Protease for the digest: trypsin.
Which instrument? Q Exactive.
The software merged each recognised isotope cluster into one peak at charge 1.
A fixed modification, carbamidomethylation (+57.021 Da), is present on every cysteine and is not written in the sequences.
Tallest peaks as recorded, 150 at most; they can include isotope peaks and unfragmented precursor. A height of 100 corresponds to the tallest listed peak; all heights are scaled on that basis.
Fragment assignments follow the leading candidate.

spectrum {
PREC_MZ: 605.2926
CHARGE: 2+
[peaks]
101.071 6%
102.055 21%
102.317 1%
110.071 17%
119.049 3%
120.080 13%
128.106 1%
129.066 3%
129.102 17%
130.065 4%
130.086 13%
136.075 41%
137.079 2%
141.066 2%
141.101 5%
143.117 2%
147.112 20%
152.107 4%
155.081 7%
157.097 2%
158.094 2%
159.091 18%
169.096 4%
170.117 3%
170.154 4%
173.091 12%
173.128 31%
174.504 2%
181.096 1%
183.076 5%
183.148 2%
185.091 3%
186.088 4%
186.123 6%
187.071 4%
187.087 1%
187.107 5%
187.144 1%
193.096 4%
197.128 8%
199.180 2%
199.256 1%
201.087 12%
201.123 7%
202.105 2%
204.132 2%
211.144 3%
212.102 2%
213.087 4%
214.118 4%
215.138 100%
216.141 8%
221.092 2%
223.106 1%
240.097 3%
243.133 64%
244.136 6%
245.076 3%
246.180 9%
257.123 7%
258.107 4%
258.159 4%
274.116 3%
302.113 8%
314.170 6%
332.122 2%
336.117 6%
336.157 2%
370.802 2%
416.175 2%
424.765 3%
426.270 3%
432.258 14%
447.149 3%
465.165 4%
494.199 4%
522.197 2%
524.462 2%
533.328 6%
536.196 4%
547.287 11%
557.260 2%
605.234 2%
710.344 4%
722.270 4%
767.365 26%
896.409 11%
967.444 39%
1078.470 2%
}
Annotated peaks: 102.055 -> Imm-E, 129.102 -> y1-H2O, 130.086 -> y1-NH3, 136.075 -> Imm-Y, 137.079 -> Imm-Y isotope, 147.112 -> y1, 159.091 -> Imm-W, 173.091 -> EA-CO internal, 183.076 -> EA-H2O internal, 187.071 -> EG internal, 193.096 -> GY-CO internal, 201.087 -> EA internal, 215.138 -> a2, 216.141 -> a2 isotope, 221.092 -> GY internal, 240.097 -> AEG-H2O internal, 243.133 -> b2, 244.136 -> b2 isotope, 246.180 -> y2, 258.107 -> AEG internal, 274.116 -> DW-CO internal, 302.113 -> DW internal, 314.170 -> b3, 336.117 -> GYD internal, 432.258 -> y3, 522.197 -> GYDW internal, 547.287 -> y4, 710.344 -> y5, 767.365 -> y6, 896.409 -> y7, 967.444 -> y8, 1078.470 -> y9-H2O
ID: LEAEGYDWVK
Certainty: 99%
Elemental formula: C56H80N12O18
Calculated mass: 1208.5714 Da
Mass error: -0.6 ppm
Stretches of unproven order: L1-E2